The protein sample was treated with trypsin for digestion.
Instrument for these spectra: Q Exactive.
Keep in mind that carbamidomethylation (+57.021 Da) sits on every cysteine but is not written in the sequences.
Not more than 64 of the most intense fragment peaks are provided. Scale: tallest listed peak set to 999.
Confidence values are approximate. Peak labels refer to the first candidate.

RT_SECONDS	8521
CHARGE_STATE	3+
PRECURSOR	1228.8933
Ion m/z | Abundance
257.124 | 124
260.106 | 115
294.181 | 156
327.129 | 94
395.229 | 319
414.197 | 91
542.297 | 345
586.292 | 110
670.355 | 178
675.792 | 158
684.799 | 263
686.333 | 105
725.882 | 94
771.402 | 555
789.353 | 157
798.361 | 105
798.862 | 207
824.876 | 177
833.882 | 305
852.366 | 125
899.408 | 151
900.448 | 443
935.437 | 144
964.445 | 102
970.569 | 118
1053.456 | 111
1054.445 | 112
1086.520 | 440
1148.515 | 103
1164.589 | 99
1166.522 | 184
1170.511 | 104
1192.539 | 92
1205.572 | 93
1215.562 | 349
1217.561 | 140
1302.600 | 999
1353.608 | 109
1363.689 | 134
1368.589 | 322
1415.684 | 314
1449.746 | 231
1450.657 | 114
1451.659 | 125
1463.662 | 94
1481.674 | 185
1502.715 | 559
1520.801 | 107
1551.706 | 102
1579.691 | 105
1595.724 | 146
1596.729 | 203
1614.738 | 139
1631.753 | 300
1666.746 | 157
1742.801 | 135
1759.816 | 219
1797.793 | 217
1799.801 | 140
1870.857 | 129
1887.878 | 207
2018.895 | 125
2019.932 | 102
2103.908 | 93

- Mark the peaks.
  294.181 y2; 395.229 y3; 542.297 y4; 670.355 y5; 771.402 y6; 900.448 y7; 1086.520 y8; 1215.562 y9; 1302.600 y10; 1415.684 y11; 1502.715 y12; 1631.753 y13; 1759.816 y14; 1887.878 y15; 2018.895 y16; 1742.801 y29(2+); 686.333 b6; 1053.456 b9; 1166.522 b10; 1368.589 b12; 684.799 b12(2+); 1481.674 b13; 1595.724 b14; 798.361 b14(2+); 1666.746 b15; 833.882 b15(2+); 1797.793 b16; 899.408 b16(2+); 1614.738 y13-NH3; 1870.857 y15-NH3; 935.437 y15-H2O(2+); 1148.515 b10-H2O; 675.792 b12-H2O(2+); 1463.662 b13-H2O; 789.353 b14-H2O(2+); 824.876 b15-H2O(2+); 257.124 int(QQ); 260.106 int(MQ); 414.197 int(DLNA); 1596.729 b14+i

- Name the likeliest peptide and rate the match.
  EALKDEHDDLSDLNAMQQESLSEWETQFTFK
Estimated confidence: confident, 99%

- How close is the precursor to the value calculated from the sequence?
  Theoretical m/z = 1228.8931, thus error = +0.2 ppm.

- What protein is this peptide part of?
  Membrane-associated progesterone receptor component 1 (PGRMC1, A0A671UIM2), residues 122 to 152.

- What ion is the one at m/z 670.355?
  m/z: 670.355 | Ion: y5 | Description: the last 5 residues (QFTFK), charge 1+

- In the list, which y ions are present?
  y2, y3, y4, y5, y6, y7, y8, y9, y10, y11, y12, y13, y14, y15, y16 and y29.